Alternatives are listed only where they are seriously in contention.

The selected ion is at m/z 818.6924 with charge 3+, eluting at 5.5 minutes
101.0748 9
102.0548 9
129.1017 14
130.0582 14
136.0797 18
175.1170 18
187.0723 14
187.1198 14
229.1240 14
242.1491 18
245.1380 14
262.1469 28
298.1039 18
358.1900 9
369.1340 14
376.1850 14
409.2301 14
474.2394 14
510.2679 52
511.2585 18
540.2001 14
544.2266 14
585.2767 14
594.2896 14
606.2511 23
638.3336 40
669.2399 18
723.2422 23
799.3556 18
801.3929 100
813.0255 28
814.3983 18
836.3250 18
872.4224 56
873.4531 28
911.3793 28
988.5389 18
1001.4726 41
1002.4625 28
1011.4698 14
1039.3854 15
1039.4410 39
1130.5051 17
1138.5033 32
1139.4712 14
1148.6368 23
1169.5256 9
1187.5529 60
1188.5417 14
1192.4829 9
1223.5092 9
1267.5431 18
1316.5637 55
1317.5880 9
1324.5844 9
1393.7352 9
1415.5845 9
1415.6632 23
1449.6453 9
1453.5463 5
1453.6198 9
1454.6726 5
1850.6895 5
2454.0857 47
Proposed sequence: C(gsh)FLELQVEGEEAYQTFSR
Posterior probability: 0.85
Modifications: glutathionylation on C1
Molecular formula: C105H156N26O38S2
Calculated monoisotopic mass: 2453.0515 Da
Precursor mass error: +1.6 ppm
Matched intensity: 56%
Backbone bonds with an ion: 13 of 17
Observed mass: 2453.055 Da
Stretches of unproven order: C1-L3, E4-L5, T15-F16
Annotated peaks:
175.1170: y1
262.1469: y2
510.2679: y4
638.3336: y5
801.3929: y6
872.4224: y7
1001.4726: y8
1130.5051: y9
1187.5529: y10
1316.5637: y11
1415.6632: y12
669.2399: b3
911.3793: b5
1039.4410: b6
1138.5033: b7
1267.5431: b8
1453.6198: b10
1169.5256: y10-H2O
813.0255: prec-NH3+++
2454.0857: prec
187.0723: internal EG
242.1491: internal LQ
102.0548: immonium E

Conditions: The sample: organism: Hordeum vulgare; strain: Golden Promise; material: embryo; extract: phosphopeptide enrichment (HAMMOC, titania). Protease: trypsin. Spectrometer: TripleTOF 5600.